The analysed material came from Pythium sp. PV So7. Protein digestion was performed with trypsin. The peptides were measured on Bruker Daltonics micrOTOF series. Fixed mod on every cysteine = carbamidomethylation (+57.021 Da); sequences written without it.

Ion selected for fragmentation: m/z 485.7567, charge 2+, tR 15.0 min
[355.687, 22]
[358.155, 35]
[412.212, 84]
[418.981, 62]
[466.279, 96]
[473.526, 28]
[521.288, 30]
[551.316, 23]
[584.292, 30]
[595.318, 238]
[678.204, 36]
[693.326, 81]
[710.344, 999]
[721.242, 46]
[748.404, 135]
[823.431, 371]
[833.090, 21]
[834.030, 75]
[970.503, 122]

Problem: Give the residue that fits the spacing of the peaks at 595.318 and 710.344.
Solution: The gap comes to 115.026. The residue that fits is aspartate (D), residue mass 115.027.

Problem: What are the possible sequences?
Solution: FLDEYKR
Confidence: 0.99
Other contenders: n/a

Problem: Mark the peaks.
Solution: 412.212 y6^2, 466.279 y3, 595.318 y4, 693.326 y5-NH3, 710.344 y5, 823.431 y6, 970.503 prec

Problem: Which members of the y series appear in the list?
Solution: y3, y4, y5 and y6.

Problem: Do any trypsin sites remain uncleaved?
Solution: Yes, 1; the enzyme did not cut after K6.

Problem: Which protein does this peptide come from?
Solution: Uncharacterized protein (Poli38472_009905, A0A8K1C8G6, Pythium oligandrum), residues 17 to 23 (shared; other genes: 1).